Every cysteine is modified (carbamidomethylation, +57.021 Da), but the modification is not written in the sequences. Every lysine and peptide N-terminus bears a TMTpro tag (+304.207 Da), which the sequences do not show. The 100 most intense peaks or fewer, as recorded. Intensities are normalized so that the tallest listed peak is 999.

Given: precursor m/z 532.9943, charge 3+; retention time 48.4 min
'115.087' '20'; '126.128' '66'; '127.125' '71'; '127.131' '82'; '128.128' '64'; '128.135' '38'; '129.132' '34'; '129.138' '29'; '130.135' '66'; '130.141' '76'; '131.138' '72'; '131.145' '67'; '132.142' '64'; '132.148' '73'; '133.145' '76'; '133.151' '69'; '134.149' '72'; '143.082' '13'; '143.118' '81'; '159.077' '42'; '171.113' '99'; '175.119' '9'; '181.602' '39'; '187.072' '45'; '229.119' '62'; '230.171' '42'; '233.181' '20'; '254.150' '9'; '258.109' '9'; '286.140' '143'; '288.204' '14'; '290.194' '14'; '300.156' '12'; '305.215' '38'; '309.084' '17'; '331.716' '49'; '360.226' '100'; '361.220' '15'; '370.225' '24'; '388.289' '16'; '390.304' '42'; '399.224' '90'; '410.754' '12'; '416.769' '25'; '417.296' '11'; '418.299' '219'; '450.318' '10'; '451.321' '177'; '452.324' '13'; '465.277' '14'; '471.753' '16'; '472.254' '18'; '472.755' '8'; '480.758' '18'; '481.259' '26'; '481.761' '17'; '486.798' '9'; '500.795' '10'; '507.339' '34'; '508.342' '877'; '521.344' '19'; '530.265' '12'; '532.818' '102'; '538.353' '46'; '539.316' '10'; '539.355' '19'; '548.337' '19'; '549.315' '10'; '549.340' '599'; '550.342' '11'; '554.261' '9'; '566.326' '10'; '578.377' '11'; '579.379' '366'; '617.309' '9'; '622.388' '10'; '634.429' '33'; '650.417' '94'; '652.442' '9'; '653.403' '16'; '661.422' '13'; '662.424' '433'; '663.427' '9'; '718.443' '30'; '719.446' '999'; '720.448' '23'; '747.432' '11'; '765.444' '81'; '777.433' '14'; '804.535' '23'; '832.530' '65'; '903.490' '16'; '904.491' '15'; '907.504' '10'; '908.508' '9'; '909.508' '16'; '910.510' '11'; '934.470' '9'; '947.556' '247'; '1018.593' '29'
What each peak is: y1 +K at 451.32, y2 +G at 508.34, y3 +A at 579.38, y3 2+ at 290.19, y4 +A at 650.42, y5 +D at 765.44, b1 +L at 418.30, b2 +M at 549.34, b3 +L at 662.42, b4 +G at 719.45, b5 +L at 832.53, b6 +D at 947.56, b7 +A at 1018.59, y5-H2O at 747.43, a1 at 390.30, a2 at 521.34, a3 at 634.43, a5 at 804.54, AA-CO internal at 115.09, AA internal at 143.08, LG-CO internal at 143.12, DA-CO internal at 159.08, LG internal at 171.11, DA internal at 187.07, LD internal at 229.12, DAA internal at 258.11, GLD internal at 286.14, LDA internal at 300.16, LGLD internal at 399.22, cleaved tag at 305.22, reporter ion at 126.13, reporter ion at 127.13, reporter ion at 127.13, reporter ion at 128.13, reporter ion at 128.14, reporter ion at 129.13, reporter ion at 129.14, reporter ion at 130.14, reporter ion at 130.14, reporter ion at 131.14, reporter ion at 131.15, reporter ion at 132.14, reporter ion at 132.15, reporter ion at 133.15, reporter ion at 133.15, reporter ion at 134.15, y1 isotope at 452.32, b2 isotope at 550.34, b3 isotope at 663.43, b4 isotope at 720.45
Call: LMLGLDAAGK 99%
Mods: only the fixed ones; Bonds covered: 9 of 9; From protein: ADP-ribosylation factor 6 (Arf6, P62331); Position in protein: 17-26; Organism: Mus musculus; Neutral mass: 1595.961 Da; Specificity: one end was not made by the enzyme

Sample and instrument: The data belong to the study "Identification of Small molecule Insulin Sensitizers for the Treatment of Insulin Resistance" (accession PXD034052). Source organism: Mus musculus. Conditions of this sample: multiplex: pooled TMTpro-16plex channels of mixed experimental conditions. For digestion, trypsin was used. Fragmentation by HCD; spectra measured on Orbitrap Eclipse.